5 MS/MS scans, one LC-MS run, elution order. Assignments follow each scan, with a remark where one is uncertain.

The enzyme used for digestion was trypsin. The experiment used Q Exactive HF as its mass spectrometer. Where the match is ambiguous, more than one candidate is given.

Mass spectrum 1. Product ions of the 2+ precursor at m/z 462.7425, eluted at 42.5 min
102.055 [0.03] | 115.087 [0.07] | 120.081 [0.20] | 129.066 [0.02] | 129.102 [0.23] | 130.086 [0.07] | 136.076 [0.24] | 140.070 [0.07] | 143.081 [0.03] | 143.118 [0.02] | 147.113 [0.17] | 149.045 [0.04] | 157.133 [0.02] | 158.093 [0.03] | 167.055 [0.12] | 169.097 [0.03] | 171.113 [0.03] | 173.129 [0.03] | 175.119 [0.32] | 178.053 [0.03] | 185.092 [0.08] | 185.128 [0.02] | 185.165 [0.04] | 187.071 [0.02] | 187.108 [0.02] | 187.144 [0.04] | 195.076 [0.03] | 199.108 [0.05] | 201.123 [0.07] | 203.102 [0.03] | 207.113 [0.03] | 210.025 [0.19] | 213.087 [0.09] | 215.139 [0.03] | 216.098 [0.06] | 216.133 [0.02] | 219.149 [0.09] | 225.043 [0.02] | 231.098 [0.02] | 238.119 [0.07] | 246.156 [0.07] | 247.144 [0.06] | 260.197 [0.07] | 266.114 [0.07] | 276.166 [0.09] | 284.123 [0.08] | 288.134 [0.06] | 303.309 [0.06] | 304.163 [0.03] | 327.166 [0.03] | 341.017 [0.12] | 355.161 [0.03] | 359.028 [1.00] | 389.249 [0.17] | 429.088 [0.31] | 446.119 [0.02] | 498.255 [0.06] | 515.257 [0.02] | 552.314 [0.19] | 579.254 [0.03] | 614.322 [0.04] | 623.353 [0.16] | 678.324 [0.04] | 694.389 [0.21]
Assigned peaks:
y1: 175.119
y2: 276.166
y3: 389.249
y4: 552.314
y5: 623.353
y6: 694.389
b2: 231.098
y1-NH3: 158.093
b2-H2O: 213.087
b3-H2O: 284.123
b4-H2O: 355.161
a1: 102.055
a2: 203.102
imm Y: 136.076
Candidate sequences:
- ETAAYLTR | highly likely, 95%
Mods: none
Backbone bonds with an ion: 6 of 7
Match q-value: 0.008

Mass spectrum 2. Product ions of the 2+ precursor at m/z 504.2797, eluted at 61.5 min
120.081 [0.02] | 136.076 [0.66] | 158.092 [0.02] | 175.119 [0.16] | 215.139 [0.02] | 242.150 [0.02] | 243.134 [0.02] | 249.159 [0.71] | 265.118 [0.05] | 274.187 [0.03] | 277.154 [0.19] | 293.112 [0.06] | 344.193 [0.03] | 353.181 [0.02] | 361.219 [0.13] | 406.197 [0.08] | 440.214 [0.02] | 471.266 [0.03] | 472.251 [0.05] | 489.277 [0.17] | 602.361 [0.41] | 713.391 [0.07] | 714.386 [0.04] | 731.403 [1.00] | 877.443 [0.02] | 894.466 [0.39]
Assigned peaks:
y1: 175.119
y2: 274.187
y3: 361.219
y4: 489.277
y5: 602.361
y6: 731.403
y7: 894.466
b2: 277.154
b3: 406.197
y1-NH3: 158.092
y3-NH3: 344.193
y4-H2O: 471.266
y4-NH3: 472.251
y6-H2O: 713.391
y7-NH3: 877.443
a2: 249.159
internal-EL-CO: 215.139
internal-LQ: 242.150
internal-EL: 243.134
internal-YE-CO: 265.118
internal-YE: 293.112
imm Y: 136.076
Candidate sequences:
- IYELQSVR | highly likely, 90%
Mods: none
Backbone bonds with an ion: 7 of 7

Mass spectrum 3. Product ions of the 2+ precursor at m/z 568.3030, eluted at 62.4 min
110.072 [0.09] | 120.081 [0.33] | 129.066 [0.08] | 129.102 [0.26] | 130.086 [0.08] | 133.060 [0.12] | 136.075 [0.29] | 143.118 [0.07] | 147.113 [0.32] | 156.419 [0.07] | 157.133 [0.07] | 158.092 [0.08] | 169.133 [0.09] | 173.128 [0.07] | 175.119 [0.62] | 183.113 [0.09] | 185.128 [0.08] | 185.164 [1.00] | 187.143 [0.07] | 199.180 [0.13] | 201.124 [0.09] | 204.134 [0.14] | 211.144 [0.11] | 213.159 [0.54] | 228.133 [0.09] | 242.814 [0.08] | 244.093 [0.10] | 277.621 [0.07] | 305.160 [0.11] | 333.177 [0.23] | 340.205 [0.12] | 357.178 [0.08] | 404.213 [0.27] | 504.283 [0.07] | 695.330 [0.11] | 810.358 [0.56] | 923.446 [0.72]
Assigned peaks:
y1: 147.113
y2: 204.134
y3: 333.177
y4: 404.213
y6: 695.330
y7: 810.358
y8: 923.446
b2: 213.159
y1-H2O: 129.102
y1-NH3: 130.086
a2: 185.164
internal-DQ: 244.093
internal-LDQ: 357.178
imm Y: 136.075
Candidate sequences:
- VLLDQYAEGK | almost certain, 99%
Mods: none
Backbone bonds with an ion: 7 of 9
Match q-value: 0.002

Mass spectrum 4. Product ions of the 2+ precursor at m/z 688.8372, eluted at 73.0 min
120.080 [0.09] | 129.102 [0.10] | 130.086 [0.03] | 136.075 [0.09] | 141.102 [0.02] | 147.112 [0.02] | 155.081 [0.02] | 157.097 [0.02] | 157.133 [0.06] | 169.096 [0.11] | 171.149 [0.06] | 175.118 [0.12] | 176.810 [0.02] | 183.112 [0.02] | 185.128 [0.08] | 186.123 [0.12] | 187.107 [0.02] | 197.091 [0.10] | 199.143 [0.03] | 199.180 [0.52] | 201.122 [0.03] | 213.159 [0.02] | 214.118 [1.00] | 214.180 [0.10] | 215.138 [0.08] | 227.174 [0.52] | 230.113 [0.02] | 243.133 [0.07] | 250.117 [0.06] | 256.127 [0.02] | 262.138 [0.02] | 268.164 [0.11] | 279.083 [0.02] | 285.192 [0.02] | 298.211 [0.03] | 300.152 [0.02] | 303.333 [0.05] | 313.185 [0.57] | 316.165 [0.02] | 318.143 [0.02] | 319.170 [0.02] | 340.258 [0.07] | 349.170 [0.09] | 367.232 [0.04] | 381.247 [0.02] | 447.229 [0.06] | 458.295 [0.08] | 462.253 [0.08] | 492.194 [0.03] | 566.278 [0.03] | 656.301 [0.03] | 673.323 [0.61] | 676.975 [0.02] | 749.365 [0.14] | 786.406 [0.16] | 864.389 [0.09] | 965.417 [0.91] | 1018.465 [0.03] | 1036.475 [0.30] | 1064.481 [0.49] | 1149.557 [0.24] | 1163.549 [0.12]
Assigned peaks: no ion series assigned
Candidate sequences: no reliable match
Some peaks fit a peptide that may have been co-isolated: ILIATDGTELSDK, 2+, precursor 688.37. Ions: y1 147.112, b2 227.174, y2 262.138, b3 340.258, y3 349.170, y4 462.253, y7 749.365, y8 864.389, y10 1036.475, y11 1149.557

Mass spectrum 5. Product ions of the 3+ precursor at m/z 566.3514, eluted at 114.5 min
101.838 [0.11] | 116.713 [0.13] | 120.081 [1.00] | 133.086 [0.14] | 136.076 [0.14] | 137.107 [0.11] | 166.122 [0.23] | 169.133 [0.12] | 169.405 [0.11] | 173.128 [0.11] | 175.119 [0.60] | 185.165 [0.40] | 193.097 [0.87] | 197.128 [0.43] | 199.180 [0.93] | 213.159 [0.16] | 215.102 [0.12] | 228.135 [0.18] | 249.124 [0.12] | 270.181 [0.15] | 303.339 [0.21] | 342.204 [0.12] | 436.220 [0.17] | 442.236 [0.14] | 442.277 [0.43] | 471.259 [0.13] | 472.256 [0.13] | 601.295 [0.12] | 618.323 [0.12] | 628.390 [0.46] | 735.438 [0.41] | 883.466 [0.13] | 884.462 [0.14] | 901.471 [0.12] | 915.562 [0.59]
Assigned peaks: no ion series assigned
Candidate sequences: unidentified